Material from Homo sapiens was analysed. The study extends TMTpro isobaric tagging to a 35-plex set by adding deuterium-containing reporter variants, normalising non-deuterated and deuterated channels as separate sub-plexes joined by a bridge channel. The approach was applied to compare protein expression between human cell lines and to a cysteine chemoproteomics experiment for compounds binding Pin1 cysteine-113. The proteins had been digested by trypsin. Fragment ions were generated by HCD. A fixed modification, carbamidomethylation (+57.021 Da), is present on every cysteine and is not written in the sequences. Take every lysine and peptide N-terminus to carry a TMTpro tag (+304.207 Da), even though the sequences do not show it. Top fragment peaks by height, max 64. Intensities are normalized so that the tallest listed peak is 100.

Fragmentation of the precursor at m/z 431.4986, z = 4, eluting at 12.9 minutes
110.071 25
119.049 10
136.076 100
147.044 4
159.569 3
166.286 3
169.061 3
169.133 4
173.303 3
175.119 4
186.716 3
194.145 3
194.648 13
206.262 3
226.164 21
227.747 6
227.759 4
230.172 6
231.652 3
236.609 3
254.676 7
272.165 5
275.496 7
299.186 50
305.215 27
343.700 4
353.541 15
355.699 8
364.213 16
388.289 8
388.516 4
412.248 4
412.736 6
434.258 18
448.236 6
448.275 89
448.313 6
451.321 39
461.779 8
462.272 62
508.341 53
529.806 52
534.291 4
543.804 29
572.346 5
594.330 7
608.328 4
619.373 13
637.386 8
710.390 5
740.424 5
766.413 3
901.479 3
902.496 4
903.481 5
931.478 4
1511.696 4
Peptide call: EHRPVYEGK
Conf.: 99%
Molecular formula: C65[13C]14H125N17[15N]4O21 | Theoretical neutral mass: 1721.9710 Da | Bond coverage: 7 of 8 | From protein: Formin-like protein 3 (FMNL3, Q8IVF7) | Position in protein: 981-989 | Organism: Homo sapiens | Measured neutral mass: 1721.965 Da | Order not fixed by the main ion series: H2-R3
Fragment assignments: 451.321 [y1 +K] | 226.164 [y1^2] | 508.341 [y2 +G] | 254.676 [y2^2] | 637.386 [y3 +E] | 434.258 [b1 +E] | 364.213 [b3^2 +HR] | 412.736 [b4^2 +P] | 275.496 [b4^3] | 462.272 [b5^2 +V] | 543.804 [b6^2 +Y] | 608.328 [b7^2 +E] | 619.373 [y3-H2O] | 710.390 [b3-NH3] | 355.699 [b3-NH3^2] | 110.071 [imm. H] | 136.076 [imm. Y] | 305.215 [tag ion]